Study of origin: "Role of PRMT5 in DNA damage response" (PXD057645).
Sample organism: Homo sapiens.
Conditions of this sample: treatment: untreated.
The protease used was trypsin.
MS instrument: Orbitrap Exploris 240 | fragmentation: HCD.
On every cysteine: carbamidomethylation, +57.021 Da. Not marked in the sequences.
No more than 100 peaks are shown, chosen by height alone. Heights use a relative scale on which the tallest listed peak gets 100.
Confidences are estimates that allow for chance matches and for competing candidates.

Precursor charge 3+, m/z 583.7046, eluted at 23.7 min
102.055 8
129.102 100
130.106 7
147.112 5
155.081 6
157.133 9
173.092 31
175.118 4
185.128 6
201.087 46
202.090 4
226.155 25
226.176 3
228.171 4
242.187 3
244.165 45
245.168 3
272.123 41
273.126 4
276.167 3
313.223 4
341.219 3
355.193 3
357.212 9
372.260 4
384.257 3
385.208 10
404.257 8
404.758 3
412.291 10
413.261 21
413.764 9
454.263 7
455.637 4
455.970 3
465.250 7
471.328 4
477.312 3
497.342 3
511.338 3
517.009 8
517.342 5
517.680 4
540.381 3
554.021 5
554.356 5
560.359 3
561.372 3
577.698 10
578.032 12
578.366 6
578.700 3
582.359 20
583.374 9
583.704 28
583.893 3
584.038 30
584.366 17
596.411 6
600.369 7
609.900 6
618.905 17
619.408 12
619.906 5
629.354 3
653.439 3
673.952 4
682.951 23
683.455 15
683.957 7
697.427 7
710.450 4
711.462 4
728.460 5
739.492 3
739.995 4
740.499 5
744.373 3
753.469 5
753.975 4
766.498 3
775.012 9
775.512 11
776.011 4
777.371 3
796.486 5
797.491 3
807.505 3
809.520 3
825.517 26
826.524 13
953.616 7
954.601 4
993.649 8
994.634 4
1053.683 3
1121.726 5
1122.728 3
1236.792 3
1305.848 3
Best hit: AEAIKALVKPKEVKPK - confident, 99%
Theoretical neutral mass: 1748.0924 Da
Intensity explained: 84%
Bonds covered: 13 of 15
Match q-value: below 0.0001
Source protein: Large ribosomal subunit protein eL29 (RPL29, P47914)
Position in protein: 69-84
Order taken from the database: A1-E2, A6-L7
Labelled peaks: 147.112 -> y1 +K, 244.165 -> y2 +P, 372.260 -> y3 +K, 471.328 -> y4 +V, 600.369 -> y5 +E, 728.460 -> y6 +K, 825.517 -> y7 +P, 413.261 -> y7^2, 953.616 -> y8 +K, 477.312 -> y8^2, 1236.792 -> y11 +ALV, 618.905 -> y11^2, 682.951 -> y12^2 +K, 739.492 -> y13^2 +I, 775.012 -> y14^2 +A, 517.009 -> y14^3, 201.087 -> b2 +AE, 272.123 -> b3 +A, 385.208 -> b4 +I, 697.427 -> b7 +KAL, 796.486 -> b8 +V, 753.469 -> b14^2, 129.102 -> y1-H2O, 226.155 -> y2-H2O, 710.450 -> y6-H2O, 807.505 -> y7-H2O, 404.257 -> y7-H2O^2, 609.900 -> y11-H2O^2, 673.952 -> y12-H2O^2, 766.498 -> y14-NH3^2, 173.092 -> a2, 357.212 -> a4, 577.698 -> parent-H2O^3, 583.704 -> parent^3, 157.133 -> int. AI-CO, 185.128 -> int. AI, 228.171 -> int. VK, 242.187 -> int. IK, 313.223 -> int. AIK, 384.257 -> int. AIKA, 412.291 -> int. KALV, 454.263 -> int. PKEV, 582.359 -> int. PKEVK, 102.055 -> imm E, 130.106 -> y1-H2O 13C, 202.090 -> b2 13C, 245.168 -> y2 13C, 273.126 -> b3 13C, 404.758 -> y7-H2O^2 13C, 413.764 -> y7^2 13C, 517.342 -> y14^3 13C, 517.680 -> y14^3 13C2, 578.032 -> parent-H2O^3 13C, 578.366 -> parent-H2O^3 13C2, 578.700 -> parent-H2O^3 13C3, 584.038 -> parent^3 13C, 619.408 -> y11^2 13C, 619.906 -> y11^2 13C2, 683.455 -> y12^2 13C, 683.957 -> y12^2 13C2, 739.995 -> y13^2 13C, 740.499 -> y13^2 13C2, 753.975 -> b14^2 13C, 775.512 -> y14^2 13C, 776.011 -> y14^2 13C2, 797.491 -> b8 13C, 826.524 -> y7 13C